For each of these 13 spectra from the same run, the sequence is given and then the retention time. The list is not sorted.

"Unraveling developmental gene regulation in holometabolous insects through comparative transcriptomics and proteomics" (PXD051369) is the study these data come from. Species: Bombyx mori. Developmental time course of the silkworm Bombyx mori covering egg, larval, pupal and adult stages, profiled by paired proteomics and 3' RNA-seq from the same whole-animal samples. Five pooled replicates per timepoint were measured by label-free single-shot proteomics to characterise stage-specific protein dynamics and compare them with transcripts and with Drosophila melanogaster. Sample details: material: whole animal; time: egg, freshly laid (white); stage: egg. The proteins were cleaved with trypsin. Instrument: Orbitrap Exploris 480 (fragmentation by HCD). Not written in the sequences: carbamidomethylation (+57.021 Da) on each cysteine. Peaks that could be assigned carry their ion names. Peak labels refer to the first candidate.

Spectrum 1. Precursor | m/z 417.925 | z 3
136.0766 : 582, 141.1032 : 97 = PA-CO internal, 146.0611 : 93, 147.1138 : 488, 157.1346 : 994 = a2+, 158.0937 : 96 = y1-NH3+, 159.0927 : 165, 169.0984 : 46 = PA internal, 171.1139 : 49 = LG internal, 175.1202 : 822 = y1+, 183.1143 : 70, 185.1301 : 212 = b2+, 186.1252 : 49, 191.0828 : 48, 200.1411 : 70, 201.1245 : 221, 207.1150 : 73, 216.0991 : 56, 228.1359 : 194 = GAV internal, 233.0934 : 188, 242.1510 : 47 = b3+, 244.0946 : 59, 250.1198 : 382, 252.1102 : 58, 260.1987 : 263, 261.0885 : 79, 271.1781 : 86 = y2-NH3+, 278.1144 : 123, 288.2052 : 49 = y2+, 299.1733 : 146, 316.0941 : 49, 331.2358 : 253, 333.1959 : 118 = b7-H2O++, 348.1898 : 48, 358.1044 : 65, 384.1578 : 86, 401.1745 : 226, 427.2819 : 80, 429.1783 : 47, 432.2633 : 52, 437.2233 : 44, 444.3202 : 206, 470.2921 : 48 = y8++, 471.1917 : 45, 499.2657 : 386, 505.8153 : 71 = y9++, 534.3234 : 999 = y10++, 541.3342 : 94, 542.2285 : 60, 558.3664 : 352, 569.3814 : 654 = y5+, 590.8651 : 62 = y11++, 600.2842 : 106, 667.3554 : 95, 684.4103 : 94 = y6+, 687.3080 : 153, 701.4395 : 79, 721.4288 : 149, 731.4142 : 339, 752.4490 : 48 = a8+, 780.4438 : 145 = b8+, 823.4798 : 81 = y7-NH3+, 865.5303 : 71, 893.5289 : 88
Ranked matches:
1. ALGAVRDPALLR - very high, 99%
Likely interfering peptide: NYNLALK [z=2] - y1+ 147.11, y2+ 260.20, b2+ 278.11, y3+ 331.24, y4+ 444.32, y5+ 558.37, y6+ 721.43
tR = 65.2 min

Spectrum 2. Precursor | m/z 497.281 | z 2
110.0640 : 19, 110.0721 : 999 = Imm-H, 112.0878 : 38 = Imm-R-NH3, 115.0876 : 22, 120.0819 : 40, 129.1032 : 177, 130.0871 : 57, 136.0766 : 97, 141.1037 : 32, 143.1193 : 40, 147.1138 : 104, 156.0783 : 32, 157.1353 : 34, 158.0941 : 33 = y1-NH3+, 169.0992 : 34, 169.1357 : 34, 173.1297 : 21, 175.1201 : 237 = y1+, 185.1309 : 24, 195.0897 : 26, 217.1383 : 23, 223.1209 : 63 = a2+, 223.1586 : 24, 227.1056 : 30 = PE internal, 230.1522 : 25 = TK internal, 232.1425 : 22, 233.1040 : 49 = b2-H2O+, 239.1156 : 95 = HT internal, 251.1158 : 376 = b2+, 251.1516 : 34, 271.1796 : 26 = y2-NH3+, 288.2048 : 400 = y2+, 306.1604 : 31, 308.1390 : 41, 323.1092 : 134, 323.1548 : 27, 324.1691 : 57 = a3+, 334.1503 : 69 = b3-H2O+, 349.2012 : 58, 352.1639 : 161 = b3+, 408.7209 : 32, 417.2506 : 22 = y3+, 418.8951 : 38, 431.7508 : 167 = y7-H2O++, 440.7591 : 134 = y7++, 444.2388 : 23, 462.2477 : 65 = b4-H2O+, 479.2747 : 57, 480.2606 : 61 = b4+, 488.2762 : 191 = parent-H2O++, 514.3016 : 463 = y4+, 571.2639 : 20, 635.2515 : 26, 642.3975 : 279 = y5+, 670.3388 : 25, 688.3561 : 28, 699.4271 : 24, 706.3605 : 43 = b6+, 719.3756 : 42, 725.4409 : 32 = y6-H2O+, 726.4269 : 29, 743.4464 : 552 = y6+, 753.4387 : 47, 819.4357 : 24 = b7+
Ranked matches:
1. [Acetyl]-AHTKPEIR - very high, 99%
tR = 26.6 min

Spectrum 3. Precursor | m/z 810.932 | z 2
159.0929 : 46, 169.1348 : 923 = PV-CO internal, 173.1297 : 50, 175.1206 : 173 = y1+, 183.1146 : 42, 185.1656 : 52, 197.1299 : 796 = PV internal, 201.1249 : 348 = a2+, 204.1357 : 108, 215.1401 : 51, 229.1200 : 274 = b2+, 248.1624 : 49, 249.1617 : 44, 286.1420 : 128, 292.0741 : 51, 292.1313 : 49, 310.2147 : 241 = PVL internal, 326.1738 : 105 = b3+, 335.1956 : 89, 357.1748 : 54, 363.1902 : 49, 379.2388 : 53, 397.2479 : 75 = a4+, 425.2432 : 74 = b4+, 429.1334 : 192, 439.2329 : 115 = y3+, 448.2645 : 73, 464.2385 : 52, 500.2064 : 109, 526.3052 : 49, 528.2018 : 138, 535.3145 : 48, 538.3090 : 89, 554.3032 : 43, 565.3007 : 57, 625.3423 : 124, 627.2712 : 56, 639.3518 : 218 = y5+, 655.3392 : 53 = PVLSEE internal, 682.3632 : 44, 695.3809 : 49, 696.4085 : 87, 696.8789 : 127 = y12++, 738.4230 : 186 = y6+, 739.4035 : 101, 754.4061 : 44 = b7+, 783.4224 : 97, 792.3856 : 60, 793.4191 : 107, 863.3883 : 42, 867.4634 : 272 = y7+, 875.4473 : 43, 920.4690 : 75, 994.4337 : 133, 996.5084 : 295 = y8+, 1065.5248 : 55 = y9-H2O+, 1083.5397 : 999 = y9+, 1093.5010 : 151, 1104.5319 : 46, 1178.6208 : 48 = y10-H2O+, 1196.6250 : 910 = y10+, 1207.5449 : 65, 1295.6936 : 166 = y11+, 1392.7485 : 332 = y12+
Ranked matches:
1. VEPVLSEEVTVTYR - very high, 99%
tR = 86.9 min

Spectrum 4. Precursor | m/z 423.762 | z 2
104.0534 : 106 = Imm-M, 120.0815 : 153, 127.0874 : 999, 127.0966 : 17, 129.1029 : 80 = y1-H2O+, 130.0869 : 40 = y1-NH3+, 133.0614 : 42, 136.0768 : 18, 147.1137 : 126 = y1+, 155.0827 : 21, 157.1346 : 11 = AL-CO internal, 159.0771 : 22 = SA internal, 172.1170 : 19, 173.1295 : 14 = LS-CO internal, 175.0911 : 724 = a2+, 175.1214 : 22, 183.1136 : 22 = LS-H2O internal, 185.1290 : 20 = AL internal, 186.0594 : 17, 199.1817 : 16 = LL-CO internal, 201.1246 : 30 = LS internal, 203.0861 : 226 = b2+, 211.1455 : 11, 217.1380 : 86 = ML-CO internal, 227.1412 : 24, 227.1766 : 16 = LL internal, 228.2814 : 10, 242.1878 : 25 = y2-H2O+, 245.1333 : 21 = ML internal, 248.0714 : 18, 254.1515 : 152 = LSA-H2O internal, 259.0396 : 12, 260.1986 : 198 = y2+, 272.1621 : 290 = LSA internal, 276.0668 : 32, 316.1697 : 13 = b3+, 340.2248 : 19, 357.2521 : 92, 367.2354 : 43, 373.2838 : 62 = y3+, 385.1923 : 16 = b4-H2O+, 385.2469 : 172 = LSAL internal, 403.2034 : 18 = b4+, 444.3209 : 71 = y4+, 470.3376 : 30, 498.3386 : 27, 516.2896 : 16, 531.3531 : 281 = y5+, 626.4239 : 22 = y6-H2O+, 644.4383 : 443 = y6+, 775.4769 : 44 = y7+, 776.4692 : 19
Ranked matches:
1. AMLSALLK - very high, 99%
tR = 88.2 min

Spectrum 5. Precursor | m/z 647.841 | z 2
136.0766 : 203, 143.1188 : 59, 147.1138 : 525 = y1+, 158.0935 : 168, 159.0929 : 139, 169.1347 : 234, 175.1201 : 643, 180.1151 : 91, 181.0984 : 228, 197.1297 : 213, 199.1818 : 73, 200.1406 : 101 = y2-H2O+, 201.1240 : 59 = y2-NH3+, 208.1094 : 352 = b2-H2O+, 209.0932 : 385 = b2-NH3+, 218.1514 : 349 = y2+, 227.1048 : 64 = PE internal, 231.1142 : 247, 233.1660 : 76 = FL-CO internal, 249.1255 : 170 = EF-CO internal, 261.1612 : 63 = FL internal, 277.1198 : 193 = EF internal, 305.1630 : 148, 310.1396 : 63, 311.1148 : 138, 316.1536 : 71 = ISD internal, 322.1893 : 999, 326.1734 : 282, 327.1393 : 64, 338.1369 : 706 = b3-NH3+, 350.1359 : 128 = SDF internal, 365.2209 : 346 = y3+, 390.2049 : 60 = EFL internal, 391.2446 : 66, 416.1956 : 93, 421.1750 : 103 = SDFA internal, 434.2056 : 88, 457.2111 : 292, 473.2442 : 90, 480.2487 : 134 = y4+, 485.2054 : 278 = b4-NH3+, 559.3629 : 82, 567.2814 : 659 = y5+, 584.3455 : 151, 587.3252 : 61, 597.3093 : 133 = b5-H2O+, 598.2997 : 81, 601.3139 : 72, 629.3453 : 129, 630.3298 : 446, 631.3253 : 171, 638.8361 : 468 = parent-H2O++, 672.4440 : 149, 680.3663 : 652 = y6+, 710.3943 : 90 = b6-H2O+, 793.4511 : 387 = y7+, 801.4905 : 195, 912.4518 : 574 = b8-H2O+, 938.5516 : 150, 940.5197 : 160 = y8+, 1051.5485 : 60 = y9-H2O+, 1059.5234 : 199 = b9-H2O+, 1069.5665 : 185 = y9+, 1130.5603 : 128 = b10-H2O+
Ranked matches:
1. QPEFLISDFAK - very high, 99%
tR = 102.4 min

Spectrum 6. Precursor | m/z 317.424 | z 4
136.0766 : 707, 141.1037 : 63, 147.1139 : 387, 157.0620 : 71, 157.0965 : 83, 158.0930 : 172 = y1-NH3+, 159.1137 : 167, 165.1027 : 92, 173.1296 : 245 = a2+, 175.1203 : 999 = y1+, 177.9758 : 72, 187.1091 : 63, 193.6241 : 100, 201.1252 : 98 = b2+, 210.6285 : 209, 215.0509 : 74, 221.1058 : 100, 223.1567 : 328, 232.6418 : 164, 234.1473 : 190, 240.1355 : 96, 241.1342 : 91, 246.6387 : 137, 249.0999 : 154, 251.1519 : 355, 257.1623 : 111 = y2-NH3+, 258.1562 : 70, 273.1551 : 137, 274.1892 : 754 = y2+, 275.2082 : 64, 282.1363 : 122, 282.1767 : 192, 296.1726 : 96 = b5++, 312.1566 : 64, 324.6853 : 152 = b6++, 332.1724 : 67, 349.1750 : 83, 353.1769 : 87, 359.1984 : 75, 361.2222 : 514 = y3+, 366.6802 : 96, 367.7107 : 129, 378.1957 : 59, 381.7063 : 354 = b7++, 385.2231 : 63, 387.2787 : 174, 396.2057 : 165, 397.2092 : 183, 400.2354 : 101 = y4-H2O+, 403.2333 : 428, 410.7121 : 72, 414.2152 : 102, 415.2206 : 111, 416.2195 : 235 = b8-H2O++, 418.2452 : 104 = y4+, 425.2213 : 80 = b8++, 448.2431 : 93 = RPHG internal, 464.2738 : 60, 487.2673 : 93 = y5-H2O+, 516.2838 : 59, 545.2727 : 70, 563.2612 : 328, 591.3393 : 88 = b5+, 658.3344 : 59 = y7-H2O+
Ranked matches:
1. VTRPHGNSGSVR - very high, 99%
tR = 15.0 min

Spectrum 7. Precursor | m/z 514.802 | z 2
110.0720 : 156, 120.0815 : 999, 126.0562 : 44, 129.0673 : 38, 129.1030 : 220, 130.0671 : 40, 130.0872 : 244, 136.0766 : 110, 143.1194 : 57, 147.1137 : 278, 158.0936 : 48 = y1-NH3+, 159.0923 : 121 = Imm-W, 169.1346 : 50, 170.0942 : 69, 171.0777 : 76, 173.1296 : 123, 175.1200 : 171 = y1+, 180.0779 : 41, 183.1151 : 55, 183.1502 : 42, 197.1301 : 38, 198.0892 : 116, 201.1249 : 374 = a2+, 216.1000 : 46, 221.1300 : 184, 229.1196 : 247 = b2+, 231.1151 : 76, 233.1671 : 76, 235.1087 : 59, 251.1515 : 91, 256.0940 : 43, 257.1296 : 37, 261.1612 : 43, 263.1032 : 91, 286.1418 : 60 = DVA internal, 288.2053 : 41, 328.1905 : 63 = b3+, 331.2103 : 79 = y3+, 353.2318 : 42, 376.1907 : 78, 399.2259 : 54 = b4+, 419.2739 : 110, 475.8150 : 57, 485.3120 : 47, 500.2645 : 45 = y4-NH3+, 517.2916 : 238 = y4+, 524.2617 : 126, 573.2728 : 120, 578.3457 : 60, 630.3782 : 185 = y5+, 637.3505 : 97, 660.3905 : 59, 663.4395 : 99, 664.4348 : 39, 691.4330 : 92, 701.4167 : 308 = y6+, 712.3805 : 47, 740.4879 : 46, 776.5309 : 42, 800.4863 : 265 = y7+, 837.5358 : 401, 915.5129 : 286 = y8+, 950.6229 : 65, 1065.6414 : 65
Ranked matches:
1. IDVALWGVR - very high, 99%
tR = 99.2 min

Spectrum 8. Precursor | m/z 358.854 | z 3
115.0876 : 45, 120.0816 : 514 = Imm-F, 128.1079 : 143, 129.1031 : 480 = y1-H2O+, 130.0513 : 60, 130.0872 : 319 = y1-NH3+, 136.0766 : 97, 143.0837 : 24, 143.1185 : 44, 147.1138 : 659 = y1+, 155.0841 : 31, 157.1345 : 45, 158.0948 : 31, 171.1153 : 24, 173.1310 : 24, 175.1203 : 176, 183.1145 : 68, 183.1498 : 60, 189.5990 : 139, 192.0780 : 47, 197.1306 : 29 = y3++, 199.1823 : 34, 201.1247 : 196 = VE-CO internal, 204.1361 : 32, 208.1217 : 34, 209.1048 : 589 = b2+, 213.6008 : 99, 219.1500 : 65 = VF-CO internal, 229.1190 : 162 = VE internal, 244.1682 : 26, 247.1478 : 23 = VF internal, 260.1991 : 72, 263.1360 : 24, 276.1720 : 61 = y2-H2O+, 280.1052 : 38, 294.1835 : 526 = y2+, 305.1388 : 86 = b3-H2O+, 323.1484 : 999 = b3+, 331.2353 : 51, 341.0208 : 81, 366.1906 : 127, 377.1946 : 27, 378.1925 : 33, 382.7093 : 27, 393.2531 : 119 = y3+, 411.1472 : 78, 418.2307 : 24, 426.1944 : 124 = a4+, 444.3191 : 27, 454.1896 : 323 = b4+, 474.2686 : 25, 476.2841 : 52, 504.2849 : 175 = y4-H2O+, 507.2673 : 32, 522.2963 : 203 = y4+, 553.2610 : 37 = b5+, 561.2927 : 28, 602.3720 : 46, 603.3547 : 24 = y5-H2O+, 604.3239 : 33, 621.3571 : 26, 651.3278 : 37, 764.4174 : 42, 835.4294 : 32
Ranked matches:
1. AHNMVEVFK - very high, 99%
tR = 53.4 min

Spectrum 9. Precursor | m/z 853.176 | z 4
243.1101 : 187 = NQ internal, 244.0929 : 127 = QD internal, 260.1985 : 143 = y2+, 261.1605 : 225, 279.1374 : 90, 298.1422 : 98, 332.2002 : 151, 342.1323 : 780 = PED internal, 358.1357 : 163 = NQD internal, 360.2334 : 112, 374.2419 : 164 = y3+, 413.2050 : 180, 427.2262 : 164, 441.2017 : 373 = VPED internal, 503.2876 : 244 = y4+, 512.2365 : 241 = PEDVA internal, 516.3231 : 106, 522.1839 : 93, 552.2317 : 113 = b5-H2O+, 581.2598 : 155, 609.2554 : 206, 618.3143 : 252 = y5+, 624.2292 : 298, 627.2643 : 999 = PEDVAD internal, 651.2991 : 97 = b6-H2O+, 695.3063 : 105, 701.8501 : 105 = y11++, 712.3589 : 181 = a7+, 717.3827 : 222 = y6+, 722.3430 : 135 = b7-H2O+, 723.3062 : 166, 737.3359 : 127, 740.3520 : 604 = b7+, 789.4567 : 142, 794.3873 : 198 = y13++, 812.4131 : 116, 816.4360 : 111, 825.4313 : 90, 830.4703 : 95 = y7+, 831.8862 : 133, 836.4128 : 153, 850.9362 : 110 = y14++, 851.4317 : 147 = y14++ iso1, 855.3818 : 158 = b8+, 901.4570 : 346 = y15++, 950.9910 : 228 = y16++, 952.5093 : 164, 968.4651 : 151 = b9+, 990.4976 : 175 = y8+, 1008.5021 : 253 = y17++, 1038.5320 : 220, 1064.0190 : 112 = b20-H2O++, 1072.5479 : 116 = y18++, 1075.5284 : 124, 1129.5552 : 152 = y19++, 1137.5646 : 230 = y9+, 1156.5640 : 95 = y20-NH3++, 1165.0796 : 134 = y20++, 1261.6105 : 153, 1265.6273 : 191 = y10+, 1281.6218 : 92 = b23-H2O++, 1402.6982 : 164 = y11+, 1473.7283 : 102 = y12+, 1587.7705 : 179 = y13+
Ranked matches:
1. EVPEDVADILANQDVTINAHQFCIVDENLK - very high, 99%
tR = 113.5 min

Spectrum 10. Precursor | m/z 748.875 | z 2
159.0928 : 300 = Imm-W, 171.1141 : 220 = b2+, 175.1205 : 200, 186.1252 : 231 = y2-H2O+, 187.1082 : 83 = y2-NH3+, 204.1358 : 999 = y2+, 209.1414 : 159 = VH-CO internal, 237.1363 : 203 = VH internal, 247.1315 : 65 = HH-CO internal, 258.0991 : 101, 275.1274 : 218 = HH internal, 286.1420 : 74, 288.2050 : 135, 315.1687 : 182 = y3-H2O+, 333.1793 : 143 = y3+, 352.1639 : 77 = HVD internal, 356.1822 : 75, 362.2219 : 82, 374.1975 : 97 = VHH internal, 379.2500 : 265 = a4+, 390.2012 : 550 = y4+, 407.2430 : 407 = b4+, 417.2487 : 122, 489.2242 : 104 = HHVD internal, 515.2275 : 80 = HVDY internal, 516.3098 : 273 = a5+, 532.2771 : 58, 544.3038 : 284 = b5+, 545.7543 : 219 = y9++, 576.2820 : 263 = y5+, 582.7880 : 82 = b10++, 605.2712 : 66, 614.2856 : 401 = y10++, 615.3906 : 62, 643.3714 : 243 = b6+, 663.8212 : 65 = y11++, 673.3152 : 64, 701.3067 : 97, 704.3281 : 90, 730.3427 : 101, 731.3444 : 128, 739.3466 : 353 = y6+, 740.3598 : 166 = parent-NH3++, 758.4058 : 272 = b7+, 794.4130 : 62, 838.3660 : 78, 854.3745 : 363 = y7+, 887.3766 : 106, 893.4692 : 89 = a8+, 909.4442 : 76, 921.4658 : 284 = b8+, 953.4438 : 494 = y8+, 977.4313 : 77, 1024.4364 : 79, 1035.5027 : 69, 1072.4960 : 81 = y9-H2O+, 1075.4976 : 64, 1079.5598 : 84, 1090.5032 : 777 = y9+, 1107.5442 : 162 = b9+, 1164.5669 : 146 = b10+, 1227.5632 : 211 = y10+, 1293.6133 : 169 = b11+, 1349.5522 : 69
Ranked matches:
1. GLVHHVDYWGEGK - very high, 99%
tR = 51.8 min

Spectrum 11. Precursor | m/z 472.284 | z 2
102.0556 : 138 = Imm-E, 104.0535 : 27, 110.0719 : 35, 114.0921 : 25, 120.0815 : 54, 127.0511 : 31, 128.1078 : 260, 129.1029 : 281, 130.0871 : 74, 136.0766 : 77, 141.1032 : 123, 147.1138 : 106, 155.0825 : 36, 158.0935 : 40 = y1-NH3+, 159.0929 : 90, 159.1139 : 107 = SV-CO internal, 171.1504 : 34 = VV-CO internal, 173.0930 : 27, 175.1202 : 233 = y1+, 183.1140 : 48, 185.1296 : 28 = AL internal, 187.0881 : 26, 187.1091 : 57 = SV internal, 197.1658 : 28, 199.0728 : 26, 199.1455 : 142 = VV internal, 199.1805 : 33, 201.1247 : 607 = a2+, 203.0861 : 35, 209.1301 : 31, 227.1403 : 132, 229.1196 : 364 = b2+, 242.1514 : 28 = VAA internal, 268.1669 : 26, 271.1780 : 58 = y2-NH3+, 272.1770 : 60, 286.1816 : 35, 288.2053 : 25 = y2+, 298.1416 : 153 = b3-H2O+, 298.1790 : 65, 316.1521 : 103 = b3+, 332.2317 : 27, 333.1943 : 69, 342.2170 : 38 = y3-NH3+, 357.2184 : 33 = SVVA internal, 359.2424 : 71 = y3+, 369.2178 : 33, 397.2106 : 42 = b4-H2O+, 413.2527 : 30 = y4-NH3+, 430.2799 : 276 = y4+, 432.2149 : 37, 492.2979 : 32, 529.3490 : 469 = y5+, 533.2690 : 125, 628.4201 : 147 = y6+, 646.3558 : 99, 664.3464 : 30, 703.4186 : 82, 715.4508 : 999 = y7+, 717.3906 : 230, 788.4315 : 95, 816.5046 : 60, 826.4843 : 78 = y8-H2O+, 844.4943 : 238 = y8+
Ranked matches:
1. VESVVAALR - very high, 99%
tR = 65.6 min

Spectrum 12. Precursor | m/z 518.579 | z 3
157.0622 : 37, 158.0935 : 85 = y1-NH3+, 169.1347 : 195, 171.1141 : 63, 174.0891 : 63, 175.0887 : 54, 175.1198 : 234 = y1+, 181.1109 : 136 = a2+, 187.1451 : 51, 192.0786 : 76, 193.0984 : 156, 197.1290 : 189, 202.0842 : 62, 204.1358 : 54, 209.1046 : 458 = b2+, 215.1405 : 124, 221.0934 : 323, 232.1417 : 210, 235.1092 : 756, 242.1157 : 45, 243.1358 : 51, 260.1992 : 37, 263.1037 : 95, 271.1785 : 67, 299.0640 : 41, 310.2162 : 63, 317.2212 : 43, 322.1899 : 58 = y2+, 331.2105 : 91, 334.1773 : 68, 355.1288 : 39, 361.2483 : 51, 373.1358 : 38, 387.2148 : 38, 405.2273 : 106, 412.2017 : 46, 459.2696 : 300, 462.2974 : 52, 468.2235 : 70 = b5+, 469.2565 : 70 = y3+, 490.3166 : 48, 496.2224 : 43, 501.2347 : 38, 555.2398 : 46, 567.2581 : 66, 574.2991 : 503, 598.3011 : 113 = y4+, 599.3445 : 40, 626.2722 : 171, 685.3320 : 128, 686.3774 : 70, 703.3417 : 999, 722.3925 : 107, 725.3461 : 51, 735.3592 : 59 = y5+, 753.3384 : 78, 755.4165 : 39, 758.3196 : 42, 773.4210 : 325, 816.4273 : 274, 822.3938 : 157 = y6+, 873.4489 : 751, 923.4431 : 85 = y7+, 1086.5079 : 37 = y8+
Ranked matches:
1. HATSAYTSHEFFR - very high, 99%
Likely interfering peptide: YGIEDQVGR [z=2] - b2+ 221.09, y2+ 232.14, y3+ 331.21, b3+ 334.18, y4+ 459.27, y5+ 574.30, y6+ 703.34, y7+ 816.43, y8+ 873.45
tR = 49.7 min

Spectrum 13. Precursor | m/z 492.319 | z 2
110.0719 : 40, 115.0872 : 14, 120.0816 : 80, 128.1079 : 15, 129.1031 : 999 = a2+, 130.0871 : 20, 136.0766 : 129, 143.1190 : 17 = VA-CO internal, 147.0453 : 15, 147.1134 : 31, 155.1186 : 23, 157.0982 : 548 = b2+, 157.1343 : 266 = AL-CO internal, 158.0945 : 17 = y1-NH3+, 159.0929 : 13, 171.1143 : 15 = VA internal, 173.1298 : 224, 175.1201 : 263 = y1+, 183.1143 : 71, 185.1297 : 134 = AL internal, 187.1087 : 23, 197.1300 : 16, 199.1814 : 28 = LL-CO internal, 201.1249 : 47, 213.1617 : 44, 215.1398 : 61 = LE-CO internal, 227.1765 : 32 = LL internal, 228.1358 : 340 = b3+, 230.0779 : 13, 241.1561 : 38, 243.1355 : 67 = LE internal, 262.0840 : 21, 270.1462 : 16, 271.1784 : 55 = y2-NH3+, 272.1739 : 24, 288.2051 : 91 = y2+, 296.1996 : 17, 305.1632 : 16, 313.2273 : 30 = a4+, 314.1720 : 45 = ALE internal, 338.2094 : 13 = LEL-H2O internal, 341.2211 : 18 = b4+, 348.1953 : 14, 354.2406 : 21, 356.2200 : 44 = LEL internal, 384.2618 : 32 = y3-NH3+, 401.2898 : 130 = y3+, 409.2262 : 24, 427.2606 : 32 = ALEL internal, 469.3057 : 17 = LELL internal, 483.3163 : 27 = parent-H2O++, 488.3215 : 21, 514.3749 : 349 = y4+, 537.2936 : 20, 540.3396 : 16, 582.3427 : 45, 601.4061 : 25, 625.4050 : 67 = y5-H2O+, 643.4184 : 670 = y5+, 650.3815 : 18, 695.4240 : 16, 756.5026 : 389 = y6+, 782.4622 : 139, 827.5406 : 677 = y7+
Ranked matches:
1. GVALELLLR - very high, 99%
tR = 108.2 min